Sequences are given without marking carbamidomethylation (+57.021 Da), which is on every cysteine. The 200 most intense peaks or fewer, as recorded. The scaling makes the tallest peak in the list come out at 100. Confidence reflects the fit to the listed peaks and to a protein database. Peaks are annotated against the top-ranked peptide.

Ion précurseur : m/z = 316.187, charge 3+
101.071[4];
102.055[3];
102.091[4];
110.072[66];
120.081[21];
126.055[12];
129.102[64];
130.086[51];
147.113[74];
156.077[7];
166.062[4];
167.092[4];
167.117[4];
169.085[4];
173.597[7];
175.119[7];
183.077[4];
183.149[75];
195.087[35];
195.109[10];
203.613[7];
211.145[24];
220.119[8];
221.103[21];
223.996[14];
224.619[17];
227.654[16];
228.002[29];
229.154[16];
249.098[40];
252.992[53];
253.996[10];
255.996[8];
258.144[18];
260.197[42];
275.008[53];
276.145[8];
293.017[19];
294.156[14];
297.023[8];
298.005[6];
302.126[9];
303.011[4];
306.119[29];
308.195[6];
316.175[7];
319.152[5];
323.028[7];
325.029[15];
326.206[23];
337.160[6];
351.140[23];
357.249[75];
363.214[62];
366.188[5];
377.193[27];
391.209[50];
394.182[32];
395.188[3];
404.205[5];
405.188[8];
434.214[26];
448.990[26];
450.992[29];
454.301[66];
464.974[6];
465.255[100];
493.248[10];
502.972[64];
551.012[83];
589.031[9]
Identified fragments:
147.113,y(1) +K
260.197,y(2) +L
357.249,y(3) +P
454.301,y(4) +P
227.654,y(4) 2+
337.160,b(3) +AQH
169.085,b(3) 2+
394.182,b(4) +G
493.248,b(5) +V
129.102,y(1)-H2O
130.086,y(1)-NH3
183.077,b(2)-NH3
319.152,b(3)-H2O
366.188,a(4)
465.255,a(5)
294.156,internal-HGV
308.195,internal-PPL
391.209,internal-HGVP
101.071,imm Q
110.072,imm H
395.188,b(4) isotope
Proposed peptide: AQHGVPPLK
Posterior probability: 0.99
Alternative assignments: none found
Modifications: none | Elemental formula: C43H71N13O11 | Matched intensity: 41% | From protein: Golgi-associated plant pathogenesis-related protein 1 (Glipr2, Q9CYL5)

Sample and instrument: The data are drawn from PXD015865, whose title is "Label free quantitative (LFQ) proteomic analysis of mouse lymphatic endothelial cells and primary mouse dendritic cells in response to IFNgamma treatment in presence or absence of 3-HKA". Organism(s): Mus musculus. Experimental condition: extract: total cell lysate, 1D gel bands. Proteolysis was carried out with trypsin. Mass spectrometer: Q Exactive.